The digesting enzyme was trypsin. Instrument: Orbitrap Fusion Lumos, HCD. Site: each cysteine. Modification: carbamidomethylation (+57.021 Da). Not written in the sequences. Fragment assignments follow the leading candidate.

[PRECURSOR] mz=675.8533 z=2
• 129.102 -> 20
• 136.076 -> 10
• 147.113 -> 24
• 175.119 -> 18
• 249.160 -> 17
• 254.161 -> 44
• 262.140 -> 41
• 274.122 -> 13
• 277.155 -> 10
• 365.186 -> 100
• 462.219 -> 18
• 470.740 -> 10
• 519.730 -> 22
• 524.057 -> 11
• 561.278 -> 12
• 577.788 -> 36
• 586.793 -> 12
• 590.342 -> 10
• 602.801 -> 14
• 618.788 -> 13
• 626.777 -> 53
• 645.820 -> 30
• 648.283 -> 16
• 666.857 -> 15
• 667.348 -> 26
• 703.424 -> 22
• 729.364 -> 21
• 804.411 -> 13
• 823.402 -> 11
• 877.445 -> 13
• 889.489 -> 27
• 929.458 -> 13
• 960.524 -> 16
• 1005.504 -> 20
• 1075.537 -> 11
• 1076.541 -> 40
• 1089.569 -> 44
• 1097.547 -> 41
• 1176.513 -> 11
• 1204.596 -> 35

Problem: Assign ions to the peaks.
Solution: 147.113 y1, 262.140 y2, 462.219 y4, 648.283 y6, 929.458 y9, 1097.547 y11, 254.161 b2, 590.342 b6, 703.424 b7, 889.489 b9, 960.524 b10, 1089.569 b11, 1204.596 b12, 602.801 b12(2+), 129.102 y1-H2O

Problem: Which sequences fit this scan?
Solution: PRPAPAIGEAEDK 99%

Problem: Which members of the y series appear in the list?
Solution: y1, y2, y4, y6, y9 and y11.

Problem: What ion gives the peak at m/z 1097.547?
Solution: The signal at m/z 1097.547 is annotated y11: the last 11 residues (PAPAIGEAEDK), charge 1+.